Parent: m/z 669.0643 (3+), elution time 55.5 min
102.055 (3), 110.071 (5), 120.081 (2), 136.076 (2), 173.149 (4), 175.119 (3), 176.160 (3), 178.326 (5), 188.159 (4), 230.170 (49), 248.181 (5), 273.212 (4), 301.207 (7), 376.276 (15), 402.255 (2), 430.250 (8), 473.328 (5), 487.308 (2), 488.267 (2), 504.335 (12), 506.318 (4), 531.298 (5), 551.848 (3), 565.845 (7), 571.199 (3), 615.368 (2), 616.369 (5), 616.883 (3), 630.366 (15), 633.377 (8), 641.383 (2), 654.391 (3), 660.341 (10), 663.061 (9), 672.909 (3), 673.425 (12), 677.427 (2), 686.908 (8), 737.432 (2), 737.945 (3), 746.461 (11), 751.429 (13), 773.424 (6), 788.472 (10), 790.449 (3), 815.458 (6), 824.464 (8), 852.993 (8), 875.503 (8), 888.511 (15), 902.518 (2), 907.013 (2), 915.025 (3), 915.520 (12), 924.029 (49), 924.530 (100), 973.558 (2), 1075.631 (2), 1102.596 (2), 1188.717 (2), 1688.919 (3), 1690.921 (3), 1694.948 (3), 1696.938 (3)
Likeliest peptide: (tmt)-AETELK(tmt)ELEQK(tmt) (99%)
Mods: a TMT 6/10/11-plex tag on the N-terminus, a TMT 6/10/11-plex tag on K6 and a TMT 6/10/11-plex tag on K11; Theoretical neutral mass: 2004.1712 Da; Matched intensity: 47%; Bond coverage: 10 of 10; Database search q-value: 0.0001; Protein: Myosin-11 (Myh11, O08638); Location: 871-881; Organism: Mus musculus; Observed mass: 2004.171 Da
Assigned peaks:
102.055,imm. E
230.170,tag ion
273.212,a1
301.207,b1
376.276,y1
402.255,a2
430.250,b2
487.308,y2-17
504.335,y2
531.298,b3
565.845,b6^2+
615.368,y3-18
616.883,y6^2+
630.366,b7^2+
633.377,y3
660.341,b4
663.061,precursor-18^3+
673.425,y7^2+
686.908,b8^2+
737.945,y8^2+
746.461,y4
751.429,b9^2+
773.424,b5
788.472,y9^2+
815.458,b10^2+
852.993,y10^2+
875.503,y5

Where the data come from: Species of origin: Mus musculus. Recorded for this sample: strain: C57BL/6J; material: quadriceps muscle; extract: TiO2 phosphopeptide enrichment (acetyl-lysine flow-through); sex: male; mixed groups: young, aged, aged + Corylin, pooled reference. Digestion: trypsin. Instrument = Orbitrap Fusion Lumos.